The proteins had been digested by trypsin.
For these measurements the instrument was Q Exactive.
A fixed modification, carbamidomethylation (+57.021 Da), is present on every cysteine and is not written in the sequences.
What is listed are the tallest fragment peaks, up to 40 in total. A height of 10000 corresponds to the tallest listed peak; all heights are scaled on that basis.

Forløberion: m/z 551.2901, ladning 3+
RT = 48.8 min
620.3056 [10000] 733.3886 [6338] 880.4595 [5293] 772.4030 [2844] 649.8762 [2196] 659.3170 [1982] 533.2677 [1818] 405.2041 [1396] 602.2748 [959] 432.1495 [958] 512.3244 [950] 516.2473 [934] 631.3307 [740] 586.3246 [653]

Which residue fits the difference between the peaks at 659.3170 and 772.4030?
The observed gap, 113.0860, agrees with the residue mass of leucine or isoleucine (L/I), 113.0841.

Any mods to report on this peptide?
No reportable modification.

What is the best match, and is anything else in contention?
1. WFDPLIFLSQTER [99%]

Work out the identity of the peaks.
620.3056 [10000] [y5] 733.3886 [6338] [y6] 880.4595 [5293] [y7] 772.4030 [2844] [b6] 649.8762 [2196] [?] 659.3170 [1982] [b5] 533.2677 [1818] [y4] 405.2041 [1396] [y3] 602.2748 [959] [?] 432.1495 [958] [?] 512.3244 [950] [?] 516.2473 [934] [y4-NH3] 631.3307 [740] [?] 586.3246 [653] [?]

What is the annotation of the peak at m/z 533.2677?
That's y4 at m/z 533.2677, in other words the last 4 residues (QTER), charge 1+.

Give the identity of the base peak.
m/z 620.3056 corresponds to y5, i.e. the last 5 residues (SQTER), charge 1+.